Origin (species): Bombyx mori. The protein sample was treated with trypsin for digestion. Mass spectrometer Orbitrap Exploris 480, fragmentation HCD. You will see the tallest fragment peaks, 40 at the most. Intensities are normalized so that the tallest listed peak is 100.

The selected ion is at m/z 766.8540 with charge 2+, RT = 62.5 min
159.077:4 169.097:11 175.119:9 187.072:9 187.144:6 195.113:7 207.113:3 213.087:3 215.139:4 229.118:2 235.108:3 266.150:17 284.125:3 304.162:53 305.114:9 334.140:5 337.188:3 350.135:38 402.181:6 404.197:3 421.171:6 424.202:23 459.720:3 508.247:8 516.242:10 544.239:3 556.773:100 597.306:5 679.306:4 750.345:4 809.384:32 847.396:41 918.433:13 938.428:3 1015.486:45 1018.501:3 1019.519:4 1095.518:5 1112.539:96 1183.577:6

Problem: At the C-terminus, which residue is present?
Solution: Arginine, i.e. R.

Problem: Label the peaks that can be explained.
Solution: 175.119 y1 +R | 304.162 y2 +E | 516.242 y4 +PD | 679.306 y5 +Y | 750.345 y6 +A | 847.396 y7 +P | 424.202 y7²⁺ | 918.433 y8 +A | 459.720 y8²⁺ | 1015.486 y9 +P | 508.247 y9²⁺ | 1112.539 y10 +P | 556.773 y10²⁺ | 1183.577 y11 +A | 187.072 b2 +DA | 350.135 b3 +Y | 421.171 b4 +A | 1095.518 y10-NH3 | 159.077 a2 | 169.097 int(AP) | 195.113 int(PP) | 207.113 int(AY-CO) | 213.087 int(PD) | 235.108 int(AY) | 266.150 int(APP) | 337.188 int(APPA) | 544.239 int(PAYPD) | 597.306 int(PPAPAY)

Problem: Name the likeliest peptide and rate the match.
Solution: DAYAPPAPAYPDER [high, 99%]